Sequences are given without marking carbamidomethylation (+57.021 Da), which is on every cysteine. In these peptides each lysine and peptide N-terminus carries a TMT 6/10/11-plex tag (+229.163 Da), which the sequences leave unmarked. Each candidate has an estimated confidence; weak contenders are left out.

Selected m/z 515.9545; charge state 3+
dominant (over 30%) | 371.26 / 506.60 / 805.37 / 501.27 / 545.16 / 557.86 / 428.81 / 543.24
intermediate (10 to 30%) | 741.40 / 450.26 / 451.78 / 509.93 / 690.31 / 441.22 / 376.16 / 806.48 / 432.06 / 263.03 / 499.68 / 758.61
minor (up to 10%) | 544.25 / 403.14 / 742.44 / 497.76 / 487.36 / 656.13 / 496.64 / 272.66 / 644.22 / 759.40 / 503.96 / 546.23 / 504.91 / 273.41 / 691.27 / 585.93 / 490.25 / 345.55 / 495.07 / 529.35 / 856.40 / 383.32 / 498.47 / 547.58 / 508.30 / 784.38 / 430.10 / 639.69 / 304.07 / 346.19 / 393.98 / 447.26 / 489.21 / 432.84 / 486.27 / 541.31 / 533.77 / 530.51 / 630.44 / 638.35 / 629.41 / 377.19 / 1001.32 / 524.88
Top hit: AELFDPVIQER
Assignment confidence: 99%
Precursor error: +1.0 ppm; Explained intensity: 62%; Cleavages seen: 8 of 10; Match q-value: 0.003; From protein: Creatine kinase U-type, mitochondrial (Ckmt1, P30275); Protein's organism: Mus musculus; Observed mass: 1544.842 Da; Order not fixed by the main ion series: A1-E2, E10-R11
Matched peaks: y2 = 304.07, y6(2+) = 371.26, b5(2+) = 403.14, y7(2+) = 428.81, b2 = 430.10, y3 = 432.06, b6(2+) = 451.78, b7(2+) = 501.27, p-H2O(3+) = 509.93, b3 = 543.24, b3 M+1 = 544.25, y4 = 545.16, y4 M+1 = 546.23, b8(2+) = 557.86, y5 = 644.22, b4 = 690.31, b4 M+1 = 691.27, y6 = 741.40, y6 M+1 = 742.44, b5 = 805.37, b5 M+1 = 806.48, y7 = 856.40

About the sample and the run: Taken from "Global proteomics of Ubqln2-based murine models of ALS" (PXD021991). Species in the dataset: Homo sapiens and Mus musculus. The sample: material: hippocampus; tmt channels: Ubqln2 knockout and wild type littermates mixed; method: TMT10-plex SPS-MS3, Orbitrap Fusion; fraction: 4. Cleaved with trypsin. For these spectra the fragmentation method was CID. Fragment m/z values are accurate only to about 0.5.